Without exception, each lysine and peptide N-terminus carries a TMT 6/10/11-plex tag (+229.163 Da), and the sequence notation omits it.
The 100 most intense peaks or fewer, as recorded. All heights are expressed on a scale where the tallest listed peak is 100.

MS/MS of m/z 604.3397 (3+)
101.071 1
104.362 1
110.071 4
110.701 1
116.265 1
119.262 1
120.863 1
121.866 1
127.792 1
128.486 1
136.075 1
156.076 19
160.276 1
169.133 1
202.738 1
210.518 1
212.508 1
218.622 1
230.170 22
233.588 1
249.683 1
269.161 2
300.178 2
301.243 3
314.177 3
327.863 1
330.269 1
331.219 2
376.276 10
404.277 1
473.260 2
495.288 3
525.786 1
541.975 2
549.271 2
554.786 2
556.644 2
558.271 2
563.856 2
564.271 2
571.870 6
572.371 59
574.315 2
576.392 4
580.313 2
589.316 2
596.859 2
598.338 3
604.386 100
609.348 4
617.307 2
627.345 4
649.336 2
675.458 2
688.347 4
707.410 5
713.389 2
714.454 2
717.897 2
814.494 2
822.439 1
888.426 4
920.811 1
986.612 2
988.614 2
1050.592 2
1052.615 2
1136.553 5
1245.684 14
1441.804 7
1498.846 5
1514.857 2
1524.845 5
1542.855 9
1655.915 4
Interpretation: ENSGAAEKPVTIH
P(correct): 99%
Modifications: only the fixed ones
Chemical formula: C73[13C]8H133N19[15N]2O25
Matched intensity: 29%
Bond coverage: 9 of 12
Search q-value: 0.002
Order not fixed by the main ion series: E1-N2, S3-G4, P9-V10
Annotated peaks:
230.170 tag ion
156.076 y1
1245.684 b8
1542.855 b11
1441.804 b10
1524.845 b11-H2O
1655.915 b12
688.347 b5
888.426 b7
110.071 immonium H
598.338 precursor-H2O^3
269.161 y2
331.219 a1
589.316 a4
1514.857 a11
1052.615 y7
617.307 b4
717.897 y12-H2O^2
473.260 b2

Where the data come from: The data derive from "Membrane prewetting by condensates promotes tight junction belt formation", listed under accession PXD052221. The sample material stems from Canis lupus familiaris. Conditions of this sample: strain: MDCK-II. Digestion: trypsin. The measurements were made on Orbitrap Fusion Lumos.